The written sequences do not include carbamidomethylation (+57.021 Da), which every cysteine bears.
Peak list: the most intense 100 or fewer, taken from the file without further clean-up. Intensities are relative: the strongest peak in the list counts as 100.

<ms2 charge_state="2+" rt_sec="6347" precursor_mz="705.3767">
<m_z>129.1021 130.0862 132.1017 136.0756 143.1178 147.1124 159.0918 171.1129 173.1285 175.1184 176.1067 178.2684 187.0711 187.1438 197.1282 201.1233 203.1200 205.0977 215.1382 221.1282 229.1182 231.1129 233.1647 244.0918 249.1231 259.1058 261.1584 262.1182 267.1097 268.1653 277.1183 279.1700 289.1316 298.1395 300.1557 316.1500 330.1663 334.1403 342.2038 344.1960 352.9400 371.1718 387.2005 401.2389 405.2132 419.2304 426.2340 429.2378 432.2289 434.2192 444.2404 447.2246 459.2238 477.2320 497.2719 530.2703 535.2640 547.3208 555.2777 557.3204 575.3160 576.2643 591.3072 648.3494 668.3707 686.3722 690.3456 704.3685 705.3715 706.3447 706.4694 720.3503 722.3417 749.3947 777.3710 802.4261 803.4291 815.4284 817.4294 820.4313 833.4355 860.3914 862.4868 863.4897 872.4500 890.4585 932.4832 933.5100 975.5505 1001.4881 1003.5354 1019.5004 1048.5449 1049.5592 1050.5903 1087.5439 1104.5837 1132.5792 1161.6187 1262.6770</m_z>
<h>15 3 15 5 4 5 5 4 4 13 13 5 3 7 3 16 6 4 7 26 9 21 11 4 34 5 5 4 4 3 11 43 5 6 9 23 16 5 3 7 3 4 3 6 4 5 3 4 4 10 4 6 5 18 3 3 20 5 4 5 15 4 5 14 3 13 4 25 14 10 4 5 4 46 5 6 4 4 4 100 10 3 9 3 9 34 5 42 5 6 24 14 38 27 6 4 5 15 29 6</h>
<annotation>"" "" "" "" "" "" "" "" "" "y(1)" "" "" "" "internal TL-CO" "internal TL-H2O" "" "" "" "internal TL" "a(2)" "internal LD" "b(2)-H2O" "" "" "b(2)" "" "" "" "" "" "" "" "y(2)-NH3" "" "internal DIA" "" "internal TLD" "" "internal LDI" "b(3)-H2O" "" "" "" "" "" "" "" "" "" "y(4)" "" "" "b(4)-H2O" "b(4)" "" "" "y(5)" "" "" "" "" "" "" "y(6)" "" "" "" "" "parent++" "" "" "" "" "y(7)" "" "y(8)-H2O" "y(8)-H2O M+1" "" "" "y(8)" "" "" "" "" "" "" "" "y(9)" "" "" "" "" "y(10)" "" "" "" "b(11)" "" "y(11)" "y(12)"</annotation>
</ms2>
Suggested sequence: FTLDIATLTGAMR - 0.99
Molecular formula: C62H104N16O19S; Calculated monoisotopic mass: 1408.7384 Da; Precursor mass error: +0.3 ppm; Intensity explained: 47%; Backbone bonds with an ion: 11 of 12; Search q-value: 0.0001; From protein: Cytosol aminopeptidase (g.16878, A0A1B6FFC7); Residues: 396-408; Observed mass: 1408.739 Da; Order not shown by the fragments: G10-A11
Further peaks fit a co-eluting peptide: ISDLKFEGIEFI/2 at m/z 705.88, with y(1) at 132.1017, b(2) at 201.1233, y(2) at 279.1700, b(3) at 316.1500, b(7) at 833.4355, b(8) at 890.4585, b(10) at 1132.5792

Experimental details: The sample: organism: Cuerna striata; material: spermatostyles (pooled from several males); extract: SDS-PAGE gel slice, in-gel tryptic digest; fraction: gel slice 3. The digestion used trypsin. These spectra were measured on Orbitrap Fusion Lumos.